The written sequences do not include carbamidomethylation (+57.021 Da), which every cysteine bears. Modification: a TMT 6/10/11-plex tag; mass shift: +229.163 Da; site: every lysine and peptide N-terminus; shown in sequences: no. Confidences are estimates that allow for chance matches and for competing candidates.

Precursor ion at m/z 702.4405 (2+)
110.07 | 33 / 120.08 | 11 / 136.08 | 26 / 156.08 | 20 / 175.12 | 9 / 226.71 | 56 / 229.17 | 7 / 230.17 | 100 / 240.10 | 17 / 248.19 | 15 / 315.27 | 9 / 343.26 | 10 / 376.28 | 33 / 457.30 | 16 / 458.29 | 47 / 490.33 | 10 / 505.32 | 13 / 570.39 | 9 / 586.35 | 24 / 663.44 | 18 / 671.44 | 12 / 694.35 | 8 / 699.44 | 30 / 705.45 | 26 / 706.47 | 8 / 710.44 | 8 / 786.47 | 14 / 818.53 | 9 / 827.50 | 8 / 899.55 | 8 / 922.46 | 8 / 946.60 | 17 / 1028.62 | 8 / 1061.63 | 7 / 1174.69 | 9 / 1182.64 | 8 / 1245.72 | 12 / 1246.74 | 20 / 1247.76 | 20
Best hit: LDQISLEK
ID confidence: confident, 99%
Elemental formula: C57[13C]8H112N12[15N]2O19 | Calculated monoisotopic mass: 1402.8437 Da | Mass error: +16.2 ppm | Intensity explained: 49% | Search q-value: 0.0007 | Observed mass: 1402.866 Da | Residues whose order the peaks leave open: none
Ion assignments:
110.07 | 33 = none / 120.08 | 11 = none / 136.08 | 26 = none / 156.08 | 20 = none / 175.12 | 9 = none / 226.71 | 56 = none / 229.17 | 7 = none / 230.17 | 100 = tag ion / 240.10 | 17 = none / 248.19 | 15 = none / 315.27 | 9 = a1 / 343.26 | 10 = b1 / 376.28 | 33 = y1 / 457.30 | 16 = none / 458.29 | 47 = b2 / 490.33 | 10 = none / 505.32 | 13 = y2 / 570.39 | 9 = none / 586.35 | 24 = b3 / 663.44 | 18 = none / 671.44 | 12 = a4 / 694.35 | 8 = none / 699.44 | 30 = b4 / 705.45 | 26 = y4 / 706.47 | 8 = none / 710.44 | 8 = none / 786.47 | 14 = b5 / 818.53 | 9 = y5 / 827.50 | 8 = none / 899.55 | 8 = b6 / 922.46 | 8 = none / 946.60 | 17 = y6 / 1028.62 | 8 = none / 1061.63 | 7 = y7 / 1174.69 | 9 = none / 1182.64 | 8 = none / 1245.72 | 12 = none / 1246.74 | 20 = none / 1247.76 | 20 = none

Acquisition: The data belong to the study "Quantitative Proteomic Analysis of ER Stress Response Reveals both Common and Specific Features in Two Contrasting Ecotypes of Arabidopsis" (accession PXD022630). This one is from Arabidopsis thaliana. The proteins had been digested by trypsin. The spectra come from Q Exactive, and fragmentation was by HCD.